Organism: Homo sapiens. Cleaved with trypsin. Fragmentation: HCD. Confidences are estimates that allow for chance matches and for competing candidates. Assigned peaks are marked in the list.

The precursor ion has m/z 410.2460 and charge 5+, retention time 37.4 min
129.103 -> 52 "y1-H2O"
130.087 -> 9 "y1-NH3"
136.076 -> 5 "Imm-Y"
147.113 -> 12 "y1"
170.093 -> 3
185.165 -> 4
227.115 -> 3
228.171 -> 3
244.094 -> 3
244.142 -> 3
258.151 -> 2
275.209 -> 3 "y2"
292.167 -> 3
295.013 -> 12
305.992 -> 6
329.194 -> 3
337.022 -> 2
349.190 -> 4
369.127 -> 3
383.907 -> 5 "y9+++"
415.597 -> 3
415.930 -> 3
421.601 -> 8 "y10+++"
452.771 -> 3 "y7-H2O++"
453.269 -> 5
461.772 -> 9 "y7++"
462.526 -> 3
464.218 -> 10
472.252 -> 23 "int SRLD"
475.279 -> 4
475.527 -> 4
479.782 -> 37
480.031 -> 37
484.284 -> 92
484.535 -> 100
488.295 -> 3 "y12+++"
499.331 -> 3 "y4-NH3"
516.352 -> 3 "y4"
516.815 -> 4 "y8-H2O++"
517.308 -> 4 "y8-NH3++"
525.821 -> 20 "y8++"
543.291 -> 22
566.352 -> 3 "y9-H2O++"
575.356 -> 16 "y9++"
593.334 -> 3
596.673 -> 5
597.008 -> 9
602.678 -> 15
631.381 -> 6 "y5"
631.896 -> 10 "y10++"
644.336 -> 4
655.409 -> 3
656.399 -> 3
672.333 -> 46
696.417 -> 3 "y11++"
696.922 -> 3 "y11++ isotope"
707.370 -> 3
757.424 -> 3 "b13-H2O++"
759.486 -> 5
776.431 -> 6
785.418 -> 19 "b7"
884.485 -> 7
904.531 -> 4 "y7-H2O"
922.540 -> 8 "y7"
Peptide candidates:
1) ISRLDAELVKYKDQIKK (prob. 99%)
Modified residues: none
Calculated monoisotopic mass: 2046.1837 Da
Precursor error: +4.8 ppm
Share of listed intensity explained: 33%
Protein: Charged multivesicular body protein 5 (CHMP5, Q9NZZ3)
Species: Homo sapiens